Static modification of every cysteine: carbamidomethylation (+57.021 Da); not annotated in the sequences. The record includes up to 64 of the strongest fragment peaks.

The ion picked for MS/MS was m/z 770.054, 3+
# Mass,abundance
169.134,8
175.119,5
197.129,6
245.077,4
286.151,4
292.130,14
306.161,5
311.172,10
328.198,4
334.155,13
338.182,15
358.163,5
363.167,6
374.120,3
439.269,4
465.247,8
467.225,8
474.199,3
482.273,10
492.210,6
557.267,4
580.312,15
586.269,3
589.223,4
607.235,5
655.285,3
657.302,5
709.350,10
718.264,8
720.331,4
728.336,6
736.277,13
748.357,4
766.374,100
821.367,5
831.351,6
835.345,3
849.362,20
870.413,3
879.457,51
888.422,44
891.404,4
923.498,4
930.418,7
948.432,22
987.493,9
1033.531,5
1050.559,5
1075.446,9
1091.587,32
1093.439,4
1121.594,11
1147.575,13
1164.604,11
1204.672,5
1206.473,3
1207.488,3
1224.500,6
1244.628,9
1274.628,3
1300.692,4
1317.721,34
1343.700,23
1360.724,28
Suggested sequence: SGFAEDEIVPVNK[Carbamyl]LGEIEYR - 0.90
Modified residues: carbamylation on K13; Chemical formula: C102H158N26O35; Share of listed intensity explained: 65%; Backbone bonds with an ion: 16 of 19; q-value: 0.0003; Organism: Enterobacter cloacae; Stretches of unproven order: S1-F3, P10-V11
Peaks accounted for:
internal-VP-CO 169.134
y1 175.119
internal-VP 197.129
internal-ED 245.077
internal-NK[Carbamyl] 286.151
b3 292.130
internal-PVN 311.172
y2 338.182
internal-DEI 358.163
b4 363.167
internal-EDE 374.120
y3 467.225
b5-H2O 474.199
internal-PVNK[Carbamyl] 482.273
b5 492.210
y4 580.312
b6-H2O 589.223
b6 607.235
y5 709.350
b7-H2O 718.264
b7 736.277
y6-H2O 748.357
y6 766.374
a8 821.367
b8-H2O 831.351
b8 849.362
y7 879.457
b9-H2O 930.418
b9 948.432
y8-NH3 1033.531
y8 1050.559
y9-NH3 1147.575
y9 1164.604
y11-NH3 1343.700
y11 1360.724

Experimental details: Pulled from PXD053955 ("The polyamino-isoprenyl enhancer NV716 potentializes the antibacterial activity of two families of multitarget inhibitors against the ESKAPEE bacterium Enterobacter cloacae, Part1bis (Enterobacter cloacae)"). The sample material stems from Enterobacter cloacae. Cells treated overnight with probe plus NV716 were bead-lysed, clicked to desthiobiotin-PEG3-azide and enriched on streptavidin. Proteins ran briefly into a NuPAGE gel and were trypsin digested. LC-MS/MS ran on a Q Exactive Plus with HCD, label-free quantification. The digestion used trypsin. Spectra from Q Exactive Plus. Peaks come from MaxQuant's processed lists, in which most multiply charged fragments are given as 1+.